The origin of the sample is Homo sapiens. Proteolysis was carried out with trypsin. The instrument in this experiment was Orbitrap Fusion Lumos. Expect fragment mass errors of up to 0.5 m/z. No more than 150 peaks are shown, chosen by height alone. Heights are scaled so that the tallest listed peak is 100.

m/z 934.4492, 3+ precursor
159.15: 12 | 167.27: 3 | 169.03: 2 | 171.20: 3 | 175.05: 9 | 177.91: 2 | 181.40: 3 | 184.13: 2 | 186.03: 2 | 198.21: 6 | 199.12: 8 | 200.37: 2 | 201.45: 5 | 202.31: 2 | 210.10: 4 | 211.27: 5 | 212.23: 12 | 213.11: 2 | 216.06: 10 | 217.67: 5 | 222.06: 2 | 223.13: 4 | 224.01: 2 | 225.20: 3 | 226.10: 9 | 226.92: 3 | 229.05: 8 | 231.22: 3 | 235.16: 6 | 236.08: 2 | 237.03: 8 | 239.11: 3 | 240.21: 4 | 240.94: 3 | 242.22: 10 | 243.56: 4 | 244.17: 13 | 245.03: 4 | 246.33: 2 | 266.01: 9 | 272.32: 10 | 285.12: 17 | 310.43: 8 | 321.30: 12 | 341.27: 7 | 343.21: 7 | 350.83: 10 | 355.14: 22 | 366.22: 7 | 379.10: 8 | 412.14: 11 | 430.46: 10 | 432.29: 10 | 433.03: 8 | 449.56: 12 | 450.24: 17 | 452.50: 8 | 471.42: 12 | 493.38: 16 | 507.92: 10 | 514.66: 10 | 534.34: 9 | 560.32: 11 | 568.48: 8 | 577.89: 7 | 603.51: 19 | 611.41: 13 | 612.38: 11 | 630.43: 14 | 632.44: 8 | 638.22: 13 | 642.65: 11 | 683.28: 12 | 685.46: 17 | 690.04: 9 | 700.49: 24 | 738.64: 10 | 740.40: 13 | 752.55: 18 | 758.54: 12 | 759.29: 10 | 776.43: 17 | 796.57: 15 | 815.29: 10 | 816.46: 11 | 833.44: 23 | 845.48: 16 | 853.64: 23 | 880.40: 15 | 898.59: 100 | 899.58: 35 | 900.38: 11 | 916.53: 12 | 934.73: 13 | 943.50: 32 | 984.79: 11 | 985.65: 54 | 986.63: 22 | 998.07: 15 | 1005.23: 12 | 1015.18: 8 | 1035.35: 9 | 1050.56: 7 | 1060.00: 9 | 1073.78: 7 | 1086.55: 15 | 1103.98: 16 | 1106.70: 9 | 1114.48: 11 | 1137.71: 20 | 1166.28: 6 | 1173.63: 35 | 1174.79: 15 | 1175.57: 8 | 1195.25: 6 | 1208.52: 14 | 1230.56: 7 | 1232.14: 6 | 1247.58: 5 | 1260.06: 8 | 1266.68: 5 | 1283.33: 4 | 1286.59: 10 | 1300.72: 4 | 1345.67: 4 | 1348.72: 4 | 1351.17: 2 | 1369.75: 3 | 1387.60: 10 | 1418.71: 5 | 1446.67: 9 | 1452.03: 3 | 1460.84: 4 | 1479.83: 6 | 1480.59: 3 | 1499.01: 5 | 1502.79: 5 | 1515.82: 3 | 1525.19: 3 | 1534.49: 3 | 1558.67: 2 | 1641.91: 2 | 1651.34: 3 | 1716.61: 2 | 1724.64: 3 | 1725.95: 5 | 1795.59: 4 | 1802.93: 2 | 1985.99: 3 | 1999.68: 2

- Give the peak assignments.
  246.33 = y2 +AR, 603.51 = y7, 700.49 = y8 +P, 350.83 = y8^2, 898.59 = y10 +PT, 985.65 = y11 +S, 493.38 = y11^2, 1086.55 = y12 +T, 1173.63 = y13 +S, 216.06 = b2 +QS, 534.34 = b6, 776.43 = b8 +LE, 833.44 = b9 +G, 1114.48 = b12 +PPS, 1300.72 = b13 +W, 1387.60 = b14 +S, 1515.82 = b15 +Q, 758.54 = b15^2, 815.29 = b16^2 +L, 198.21 = b2-H2O, 199.12 = b2-NH3, 285.12 = b3-H2O, 630.43 = b7-NH3, 816.46 = b9-NH3, 1369.75 = b14-H2O, 685.46 = b14-H2O^2, 943.50 = b19-H2O^2, 159.15 = W immonium, 899.58 = y10 iso1, 986.63 = y11 iso1, 1174.79 = y13 iso1

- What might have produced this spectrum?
  QSSSGSLEGPPSWSQLSTSPTPGSAAAAR
Chance of being right: 0.99

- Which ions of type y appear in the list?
  y2, y7, y8, y10, y11, y12 and y13.

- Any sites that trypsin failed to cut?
  Zero.

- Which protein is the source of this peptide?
  Serine/threonine-protein kinase tousled-like 1 (TLK1, Q9UKI8), residues 4 to 32.